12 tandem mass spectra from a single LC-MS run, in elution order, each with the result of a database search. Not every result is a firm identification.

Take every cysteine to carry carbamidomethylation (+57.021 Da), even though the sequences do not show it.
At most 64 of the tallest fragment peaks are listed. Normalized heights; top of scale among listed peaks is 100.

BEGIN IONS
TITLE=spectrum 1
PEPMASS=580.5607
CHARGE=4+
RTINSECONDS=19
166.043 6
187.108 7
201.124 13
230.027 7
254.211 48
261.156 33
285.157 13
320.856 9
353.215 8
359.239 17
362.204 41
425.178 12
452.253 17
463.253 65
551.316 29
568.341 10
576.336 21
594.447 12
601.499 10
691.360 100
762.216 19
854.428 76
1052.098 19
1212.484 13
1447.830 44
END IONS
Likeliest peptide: GNLLAVVLADNSANLYDITSQK - very likely
Elemental formula: C101H167N27O35
Matched intensity: 57%
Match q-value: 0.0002
Precursor neutral mass: 2318.214 Da
Peak annotations:
| m/z | ion |
|---|---|
| 691.360 | y_6+ |
| 854.428 | y_7+ |
| 463.253 | y_4+ |
| 362.204 | y_3+ |
| 551.316 | b_6-NH3+ |
| 576.336 | y_5+ |
| 452.253 | b_5-NH3+ |
| 285.157 | b_3+ |
| 568.341 | b_6+ |

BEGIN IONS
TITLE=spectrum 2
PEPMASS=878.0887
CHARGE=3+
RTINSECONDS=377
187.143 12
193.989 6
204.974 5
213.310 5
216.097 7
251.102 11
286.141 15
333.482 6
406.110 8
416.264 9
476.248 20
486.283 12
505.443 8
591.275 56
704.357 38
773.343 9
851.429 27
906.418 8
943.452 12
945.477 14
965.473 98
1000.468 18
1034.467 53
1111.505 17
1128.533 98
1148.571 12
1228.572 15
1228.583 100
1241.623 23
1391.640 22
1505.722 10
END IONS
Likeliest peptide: MNNHLYGLGIDYLYNFIDNSQK - near certain
Elemental formula: C119H174N30O36S
Matched intensity: 74%
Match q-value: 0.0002
Precursor neutral mass: 2631.244 Da
Peak annotations:
| m/z | ion |
|---|---|
| 1228.583 | b_11+ |
| 965.473 | y_8+ |
| 1128.533 | y_9+ |
| 591.275 | y_5+ |
| 704.357 | y_6+ |
| 851.429 | y_7+ |
| 1241.623 | y_10+ |
| 1391.640 | b_12+ |
| 476.248 | y_4+ |
| 1000.468 | b_9+ |
| 1111.505 | y_9-NH3+ |
| 286.141 | internal GID |
| 943.452 | b_8+ |
| 773.343 | b_6+ |
| 216.097 | internal SQ |

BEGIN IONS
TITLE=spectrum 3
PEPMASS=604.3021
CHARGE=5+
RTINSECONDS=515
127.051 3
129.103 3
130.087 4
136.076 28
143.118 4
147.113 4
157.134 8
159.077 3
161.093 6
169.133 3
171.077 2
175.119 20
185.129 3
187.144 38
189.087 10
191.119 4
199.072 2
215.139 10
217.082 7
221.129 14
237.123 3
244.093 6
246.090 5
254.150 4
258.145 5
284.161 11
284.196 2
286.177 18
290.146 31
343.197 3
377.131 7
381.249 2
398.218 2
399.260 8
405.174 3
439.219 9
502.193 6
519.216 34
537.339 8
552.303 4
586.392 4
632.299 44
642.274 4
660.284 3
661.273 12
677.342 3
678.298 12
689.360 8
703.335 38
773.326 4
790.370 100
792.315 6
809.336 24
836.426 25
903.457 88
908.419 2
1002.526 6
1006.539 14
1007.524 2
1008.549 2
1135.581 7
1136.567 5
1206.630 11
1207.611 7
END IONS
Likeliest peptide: TIALVGLGDQDTYSETFAEGIFHIYEK - very likely
Elemental formula: C138H205N31O45
Matched intensity: 27%
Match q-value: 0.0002
Precursor neutral mass: 3016.474 Da
Peak annotations:
| m/z | ion |
|---|---|
| 187.144 | a_2+ |
| 136.076 | immonium Y |
| 836.426 | y_6+ |
| 286.177 | b_3+ |
| 1006.539 | y_8+ |
| 1206.630 | y_10+ |
| 215.139 | b_2+ |
| 439.219 | y_3+ |
| 399.260 | b_4+ |
| 537.339 | b_6-H2O+ |
| 689.360 | y_5+ |
| 1135.581 | y_9+ |
| 258.145 | y_2-H2O+ |
| 552.303 | y_4+ |
| 130.087 | y_1-NH3+ |
| 147.113 | y_1+ |
| 129.103 | y_1-H2O+ |
| 677.342 | y_11++ |
| 381.249 | b_4-H2O+ |
| 284.196 | internal ALV |
| 398.218 | internal IFH |
Likely also present: TSLMMNMVLSALNDDR/3 at m/z 604.29, with y_1+ 175.119, b_2+ 189.087, y_2+ 290.146, y_3+ 405.174, y_4+ 519.216, y_5+ 632.299, b_6+ 678.298, y_6+ 703.335, y_7+ 790.370, b_7+ 809.336, y_8+ 903.457, y_9+ 1002.526

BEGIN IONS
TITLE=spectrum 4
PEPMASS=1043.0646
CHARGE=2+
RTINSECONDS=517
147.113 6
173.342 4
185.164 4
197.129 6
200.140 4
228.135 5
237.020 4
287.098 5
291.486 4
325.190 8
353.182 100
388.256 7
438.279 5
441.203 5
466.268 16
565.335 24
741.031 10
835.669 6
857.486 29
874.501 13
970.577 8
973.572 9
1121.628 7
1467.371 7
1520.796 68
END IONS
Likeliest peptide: [-17.0265]-QIQLVGDDLFVTNASLLQK - toss-up; or [-17.0265]-QIQLVGDDLFVTNASILQK - toss-up
I/L variants: identical fragment masses.
Precursor neutral mass: 2084.115 Da
Peak annotations (first sequence):
| m/z | ion |
|---|---|
| 353.182 | b_3+ |
| 1520.796 | y_14+ |
| 565.335 | b_5+ |
| 466.268 | b_4+ |
| 874.501 | y_8+ |
| 973.572 | y_9+ |
| 325.190 | a_3+ |
| 388.256 | y_3+ |
| 147.113 | y_1+ |
| 197.129 | a_2+ |

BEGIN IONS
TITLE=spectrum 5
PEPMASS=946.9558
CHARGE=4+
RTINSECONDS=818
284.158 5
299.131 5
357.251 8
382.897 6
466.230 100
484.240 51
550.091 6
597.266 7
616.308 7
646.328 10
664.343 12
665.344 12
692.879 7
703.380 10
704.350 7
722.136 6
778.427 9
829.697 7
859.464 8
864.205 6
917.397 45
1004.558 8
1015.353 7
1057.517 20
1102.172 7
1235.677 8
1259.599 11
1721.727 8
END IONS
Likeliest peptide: [-17.0265]-QASITMGPSGNGGAAGAFLDAALAQHVFNSANAGNDLSAK - toss-up
Precursor neutral mass: 3783.794 Da
Peak annotations:
| m/z | ion |
|---|---|
| 466.230 | b_5-H2O+ |
| 484.240 | b_5+ |
| 1057.517 | y_21++ |
| 597.266 | b_6-H2O+ |
| 704.350 | y_7+ |

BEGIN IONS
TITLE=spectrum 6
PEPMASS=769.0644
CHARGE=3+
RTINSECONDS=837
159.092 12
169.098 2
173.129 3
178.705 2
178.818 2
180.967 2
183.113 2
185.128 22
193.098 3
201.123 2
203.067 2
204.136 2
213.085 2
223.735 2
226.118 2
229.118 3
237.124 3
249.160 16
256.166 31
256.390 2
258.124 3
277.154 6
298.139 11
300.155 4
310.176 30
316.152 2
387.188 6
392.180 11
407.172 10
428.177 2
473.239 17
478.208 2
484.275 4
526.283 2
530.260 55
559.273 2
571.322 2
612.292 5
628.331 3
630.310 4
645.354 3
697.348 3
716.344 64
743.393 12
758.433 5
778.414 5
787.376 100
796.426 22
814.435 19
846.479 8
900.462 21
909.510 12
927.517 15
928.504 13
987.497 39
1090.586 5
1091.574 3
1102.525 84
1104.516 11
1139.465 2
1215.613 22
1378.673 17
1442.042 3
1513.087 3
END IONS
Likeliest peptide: ALALDSGSVLYLDSLAWGYYK - near certain
Elemental formula: C109H161N23O32
Matched intensity: 87%
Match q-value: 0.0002
Precursor neutral mass: 2304.171 Da
Peak annotations:
| m/z | ion |
|---|---|
| 787.376 | y_6+ |
| 1102.525 | y_9+ |
| 716.344 | y_5+ |
| 530.260 | y_4+ |
| 987.497 | y_8+ |
| 256.166 | b_3+ |
| 310.176 | y_2+ |
| 796.426 | b_9-H2O+ |
| 185.128 | b_2+ |
| 1215.613 | y_10+ |
| 900.462 | y_7+ |
| 814.435 | b_9+ |
| 473.239 | y_3+ |
| 1378.673 | y_11+ |
| 249.160 | internal LY-CO |
| 927.517 | b_10+ |
| 159.092 | immonium W |
| 909.510 | b_10-H2O+ |
| 298.139 | internal LDS-H2O |
| 392.180 | internal YLD |
| 407.172 | internal WGY |
| 387.188 | internal ALDS |
| 277.154 | internal LY |
| 1090.586 | b_11+ |
| 300.155 | internal ALD |
| 484.275 | b_5+ |
| 628.331 | b_7+ |
| 697.348 | b_8-H2O+ |
| 229.118 | internal LD |
| 173.129 | internal SL-CO |
| 237.124 | y_3++ |
| 258.124 | internal AW |
| 183.113 | internal SL-H2O |
| 316.152 | internal LDS |
| 478.208 | internal AWGY |
| 203.067 | internal DS |
| 201.123 | internal SL |

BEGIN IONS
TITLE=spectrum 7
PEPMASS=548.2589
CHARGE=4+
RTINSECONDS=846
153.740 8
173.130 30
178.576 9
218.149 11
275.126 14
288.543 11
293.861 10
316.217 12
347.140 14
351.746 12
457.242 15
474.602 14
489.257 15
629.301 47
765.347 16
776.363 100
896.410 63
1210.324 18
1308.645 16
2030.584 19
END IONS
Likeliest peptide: HHTLFEMLGNFSFGDYFK - very likely
Elemental formula: C104H140N24O27S
Matched intensity: 56%
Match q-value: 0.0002
Precursor neutral mass: 2189.006 Da
Peak annotations:
| m/z | ion |
|---|---|
| 776.363 | y_6+ |
| 896.410 | b_7+ |
| 629.301 | y_5+ |
| 457.242 | y_3+ |
| 489.257 | b_4+ |
| 275.126 | b_2+ |

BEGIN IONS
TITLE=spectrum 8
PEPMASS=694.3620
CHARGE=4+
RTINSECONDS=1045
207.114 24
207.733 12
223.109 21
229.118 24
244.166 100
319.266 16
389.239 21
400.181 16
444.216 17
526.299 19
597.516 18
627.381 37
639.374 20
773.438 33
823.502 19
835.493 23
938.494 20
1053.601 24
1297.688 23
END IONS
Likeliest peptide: VNGEIVSFSFGEVLNEETALIHIEK - very likely
Elemental formula: C125H196N30O41
Matched intensity: 24%
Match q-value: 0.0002
Precursor neutral mass: 2773.419 Da
Peak annotations:
| m/z | ion |
|---|---|
| 1053.601 | y_9+ |
| 389.239 | y_3+ |
| 639.374 | y_5+ |
| 823.502 | y_7+ |
| 526.299 | y_4+ |
| 400.181 | b_4+ |

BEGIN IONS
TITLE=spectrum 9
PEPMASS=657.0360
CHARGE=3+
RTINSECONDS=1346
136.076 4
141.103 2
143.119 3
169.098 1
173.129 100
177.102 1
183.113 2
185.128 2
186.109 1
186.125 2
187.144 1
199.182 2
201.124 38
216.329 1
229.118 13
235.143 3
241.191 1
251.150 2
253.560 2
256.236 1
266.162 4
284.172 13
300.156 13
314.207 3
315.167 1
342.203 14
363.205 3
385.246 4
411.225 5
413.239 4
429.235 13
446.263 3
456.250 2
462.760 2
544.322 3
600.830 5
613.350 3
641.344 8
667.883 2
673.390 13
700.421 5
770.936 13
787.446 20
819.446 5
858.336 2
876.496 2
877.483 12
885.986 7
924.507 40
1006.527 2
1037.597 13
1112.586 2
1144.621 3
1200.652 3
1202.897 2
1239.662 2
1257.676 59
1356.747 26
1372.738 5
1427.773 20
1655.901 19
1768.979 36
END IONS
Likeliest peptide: SLLDLAVGYIHSGVFLHK - near certain
Elemental formula: C93H145N23O24
Matched intensity: 84%
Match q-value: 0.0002
Precursor neutral mass: 1968.086 Da
Peak annotations:
| m/z | ion |
|---|---|
| 173.129 | a_2+ |
| 1257.676 | y_11+ |
| 924.507 | y_8+ |
| 201.124 | b_2+ |
| 1768.979 | y_16+ |
| 1356.747 | y_12+ |
| 1427.773 | y_13+ |
| 787.446 | y_7+ |
| 1655.901 | y_15+ |
| 342.203 | internal LLD |
| 284.172 | y_2+ |
| 429.235 | b_4+ |
| 300.156 | internal DLA |
| 1037.597 | y_9+ |
| 770.936 | y_14++ |
| 229.118 | internal LD |
| 411.225 | b_4-H2O+ |
| 700.421 | y_6+ |
| 600.830 | y_10++ |
| 819.446 | y_15-H2O++ |
| 136.076 | immonium Y |
| 266.162 | y_2-H2O+ |
| 413.239 | internal LDLA |
| 544.322 | y_4+ |
| 613.350 | b_6+ |
| 314.207 | b_3+ |
| 1200.652 | y_10+ |
| 251.150 | internal IH |
| 462.760 | y_8++ |
| 1239.662 | y_11-H2O+ |
| 183.113 | b_2-H2O+ |
| 185.128 | internal LA |

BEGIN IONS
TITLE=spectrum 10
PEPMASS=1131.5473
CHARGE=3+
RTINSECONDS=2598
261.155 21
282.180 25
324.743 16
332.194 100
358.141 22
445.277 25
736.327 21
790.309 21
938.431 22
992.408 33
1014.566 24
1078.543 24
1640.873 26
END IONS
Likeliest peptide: GELCGEFPLAIWQTGSGTQTNMNLNEVIANK - toss-up
Precursor neutral mass: 3391.620 Da
Peak annotations:
| m/z | ion |
|---|---|
| 332.194 | y_3+ |
| 445.277 | y_4+ |
| 282.180 | internal PLA |
| 1014.566 | y_9+ |
| 261.155 | y_2+ |

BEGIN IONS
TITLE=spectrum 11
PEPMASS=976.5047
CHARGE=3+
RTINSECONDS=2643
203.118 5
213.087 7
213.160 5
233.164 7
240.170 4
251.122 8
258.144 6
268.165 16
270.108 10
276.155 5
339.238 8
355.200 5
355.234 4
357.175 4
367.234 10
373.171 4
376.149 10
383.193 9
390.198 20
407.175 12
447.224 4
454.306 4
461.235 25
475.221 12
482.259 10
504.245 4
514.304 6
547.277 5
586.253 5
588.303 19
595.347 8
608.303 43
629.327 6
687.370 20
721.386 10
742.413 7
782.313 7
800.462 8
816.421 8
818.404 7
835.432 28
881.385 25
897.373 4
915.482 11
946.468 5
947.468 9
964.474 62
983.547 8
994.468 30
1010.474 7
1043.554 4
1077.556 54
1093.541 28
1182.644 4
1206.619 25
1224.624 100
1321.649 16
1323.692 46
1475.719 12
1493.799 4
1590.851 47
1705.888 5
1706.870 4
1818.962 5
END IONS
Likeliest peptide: FMQPDYVLVIDP[+15.9949]GLVFIENIFANEK - near certain
Elemental formula: C138H207N29O39S
Matched intensity: 71%
Precursor neutral mass: 2926.492 Da
Peak annotations:
| m/z | ion |
|---|---|
| 1224.624 | y_10+ |
| 964.474 | y_8+ |
| 1077.556 | y_9+ |
| 1323.692 | y_11+ |
| 608.303 | y_5+ |
| 994.468 | b_8+ |
| 1093.541 | b_9+ |
| 835.432 | y_7+ |
| 881.385 | b_7+ |
| 1206.619 | b_10+ |
| 461.235 | y_4+ |
| 390.198 | y_3+ |
| 687.370 | internal PDYVLV |
| 588.303 | internal PDYVL |
| 1321.649 | b_11+ |
| 407.175 | b_3+ |
| 475.221 | internal PDYV |
| 376.149 | internal PDY |
| 721.386 | y_6+ |
| 251.122 | a_2+ |
| 782.313 | b_6+ |
| 213.087 | internal PD |
| 818.404 | y_7-NH3+ |
| 258.144 | y_2-H2O+ |
| 946.468 | y_8-H2O+ |
| 276.155 | y_2+ |
| 213.160 | internal VL |
| 357.175 | internal IEN |
| 373.171 | y_3-NH3+ |
| 504.245 | internal FIEN |
| 1493.799 | y_13+ |

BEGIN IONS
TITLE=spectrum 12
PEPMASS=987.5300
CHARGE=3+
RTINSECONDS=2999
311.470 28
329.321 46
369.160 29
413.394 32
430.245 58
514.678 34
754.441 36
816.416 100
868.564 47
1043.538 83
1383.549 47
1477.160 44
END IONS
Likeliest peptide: IITTVLQVISNVIDYNMNISEAVSAPR - toss-up
Precursor neutral mass: 2959.568 Da
Peak annotations:
| m/z | ion |
|---|---|
| 816.416 | y_8+ |
| 1043.538 | y_10+ |
| 430.245 | y_4+ |
| 868.564 | b_8+ |

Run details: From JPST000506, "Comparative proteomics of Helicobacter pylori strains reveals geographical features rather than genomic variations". Protease for the digest: trypsin.